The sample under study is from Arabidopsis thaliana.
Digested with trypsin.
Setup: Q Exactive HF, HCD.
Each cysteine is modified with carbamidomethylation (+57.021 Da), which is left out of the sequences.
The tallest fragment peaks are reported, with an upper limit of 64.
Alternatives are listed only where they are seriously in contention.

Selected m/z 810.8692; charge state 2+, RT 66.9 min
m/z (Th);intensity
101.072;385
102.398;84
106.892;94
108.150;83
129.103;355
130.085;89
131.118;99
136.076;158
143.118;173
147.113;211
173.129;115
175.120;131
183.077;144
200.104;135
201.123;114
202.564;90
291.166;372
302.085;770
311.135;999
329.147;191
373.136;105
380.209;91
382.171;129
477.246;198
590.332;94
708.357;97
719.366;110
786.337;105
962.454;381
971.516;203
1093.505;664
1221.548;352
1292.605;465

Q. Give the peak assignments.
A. 147.113: y1, 477.246: y4, 590.332: y5, 719.366: y6, 962.454: y8, 1093.505: y9, 1221.548: y10, 1292.605: y11, 329.147: b3, 129.103: y1-H2O, 130.085: y1-NH3, 183.077: b2-H2O, 311.135: b3-H2O, 382.171: b4-H2O, 173.129: int(LS-CO), 200.104: int(AQ), 201.123: int(LS), 373.136: int(NEE), 101.072: Imm-Q

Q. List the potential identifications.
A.
#1 EAQAQMNEELSGWK (prob. 0.99)

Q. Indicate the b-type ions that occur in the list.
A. b3.

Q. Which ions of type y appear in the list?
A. y1, y4, y5, y6, y8, y9, y10 and y11.

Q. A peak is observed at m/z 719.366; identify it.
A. The ion observed at m/z 719.366 is y6. It represents the last 6 residues (ELSGWK), charge 1+.